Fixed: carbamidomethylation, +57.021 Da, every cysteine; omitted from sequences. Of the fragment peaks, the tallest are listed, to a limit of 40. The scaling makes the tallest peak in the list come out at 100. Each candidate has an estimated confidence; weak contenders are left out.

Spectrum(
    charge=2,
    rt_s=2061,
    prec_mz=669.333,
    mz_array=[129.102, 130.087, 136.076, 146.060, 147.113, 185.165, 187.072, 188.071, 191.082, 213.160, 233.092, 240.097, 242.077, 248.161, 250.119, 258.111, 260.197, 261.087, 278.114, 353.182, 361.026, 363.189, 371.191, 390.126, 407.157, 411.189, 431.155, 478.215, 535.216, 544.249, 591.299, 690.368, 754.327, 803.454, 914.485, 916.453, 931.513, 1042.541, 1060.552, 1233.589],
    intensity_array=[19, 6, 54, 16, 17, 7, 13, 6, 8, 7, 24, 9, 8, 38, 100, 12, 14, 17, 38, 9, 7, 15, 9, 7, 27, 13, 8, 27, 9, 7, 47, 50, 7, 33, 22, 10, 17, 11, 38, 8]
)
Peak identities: 129.102 [y1-18], 130.087 [y1-17], 136.076 [imm. Y], 147.113 [y1], 185.165 [IV-28 internal], 213.160 [IV internal], 240.097 [EQ-18 internal], 248.161 [y2], 250.119 [a2], 258.111 [EQ internal], 261.087 [b2-17], 278.114 [b2], 353.182 [EQI-18 internal], 363.189 [y3], 371.191 [EQI internal], 390.126 [b3-17], 407.157 [b3], 478.215 [y4], 535.216 [b4], 591.299 [y5], 690.368 [y6], 803.454 [y7], 914.485 [y8-17], 931.513 [y8], 1042.541 [y9-18], 1060.552 [y9]
Leading candidate: NYEQIVLDDTK (99%)
Formula: C58H92N14O22
Monoisotopic mass: 1336.6511 Da
Bonds covered: 9 of 10
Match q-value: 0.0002
Neutral mass: 1336.651 Da
Order taken from the database: N1-Y2

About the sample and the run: organism=Verticillium dahliae JR2. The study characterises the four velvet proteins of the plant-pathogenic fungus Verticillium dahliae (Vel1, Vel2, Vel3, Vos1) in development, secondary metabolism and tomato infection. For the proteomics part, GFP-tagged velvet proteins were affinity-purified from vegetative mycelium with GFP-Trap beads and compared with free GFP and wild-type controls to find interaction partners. The protease here was trypsin. Data were collected with HCD fragmentation on Q Exactive HF.